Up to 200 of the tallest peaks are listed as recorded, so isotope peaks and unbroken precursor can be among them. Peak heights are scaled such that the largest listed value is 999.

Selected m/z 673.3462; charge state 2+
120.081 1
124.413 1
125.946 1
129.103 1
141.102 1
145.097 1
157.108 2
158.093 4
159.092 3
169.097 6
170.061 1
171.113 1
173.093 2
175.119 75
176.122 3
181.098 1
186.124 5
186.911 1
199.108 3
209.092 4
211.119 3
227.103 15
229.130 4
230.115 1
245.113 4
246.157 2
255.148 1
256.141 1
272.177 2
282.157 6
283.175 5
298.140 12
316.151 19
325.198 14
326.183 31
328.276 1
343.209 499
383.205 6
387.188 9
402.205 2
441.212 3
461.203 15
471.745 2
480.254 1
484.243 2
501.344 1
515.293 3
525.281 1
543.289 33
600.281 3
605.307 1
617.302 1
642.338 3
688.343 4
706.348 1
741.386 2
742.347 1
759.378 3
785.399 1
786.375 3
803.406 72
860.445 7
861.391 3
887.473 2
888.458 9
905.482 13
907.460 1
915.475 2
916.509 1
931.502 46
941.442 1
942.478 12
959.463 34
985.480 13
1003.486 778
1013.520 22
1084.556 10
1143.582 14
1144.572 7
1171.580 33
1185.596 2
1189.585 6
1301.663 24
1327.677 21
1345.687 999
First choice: (+42.01)-TTAARPTFDPAR, probable
Modifications: acetylation on the N-terminus; Elemental formula: C58H92N18O19; Theoretical neutral mass: 1344.6786 Da; Order not shown by the fragments: T1-T2
Explained peaks: F immonium at 120.08, internal PA-CO at 141.10, internal TA-CO at 145.10, y1-H2O at 157.11, y1-NH3 at 158.09, internal PA at 169.10, internal PT-CO at 171.11, internal TA at 173.09, y1 at 175.12, y1 iso1 at 176.12, internal PT-H2O at 181.10, internal PT at 199.11, b2-H2O at 227.10, y2-NH3 at 229.13, b2 at 245.11, y2 at 246.16, b3-H2O at 298.14, b3 at 316.15, y3-H2O at 325.20, y3-NH3 at 326.18, y3 at 343.21, b4 at 387.19, y7++ at 402.21, y4-NH3 at 441.21, internal PTFD at 461.20, y8-NH3++ at 471.75, y8++ at 480.25, a5 at 515.29, b5-H2O at 525.28, b5 at 543.29, y5 at 605.31, y6-H2O at 688.34, y6 at 706.35, b7 at 741.39, y7-H2O at 785.40, y7-NH3 at 786.38, y7 at 803.41, b8 at 888.46, y8-NH3 at 942.48, b9-H2O at 985.48, b9 at 1003.49, y9-NH3 at 1013.52, y10-NH3 at 1084.56, a11 at 1143.58, b11 at 1171.58, y11-NH3 at 1185.60, p at 1345.69

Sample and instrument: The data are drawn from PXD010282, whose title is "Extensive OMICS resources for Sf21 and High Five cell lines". Organisms in this study: Spodoptera frugiperda and Trichoplusia ni. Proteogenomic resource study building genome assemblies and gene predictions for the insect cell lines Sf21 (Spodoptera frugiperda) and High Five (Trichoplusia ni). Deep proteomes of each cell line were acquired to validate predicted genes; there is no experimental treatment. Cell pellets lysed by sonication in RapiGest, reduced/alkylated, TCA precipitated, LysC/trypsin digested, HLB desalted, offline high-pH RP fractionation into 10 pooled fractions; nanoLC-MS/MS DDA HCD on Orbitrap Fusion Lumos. Conditions of this sample: strain: High Five; material: cells; extract: tryptic peptides, high pH reversed-phase prefractionated; method: MaxQuant Andromeda peak list, HCD FTMS. Cleavage enzyme: trypsin. These are deconvoluted peaks, so an ion of higher charge, the precursor included, can appear at its 1+ m/z.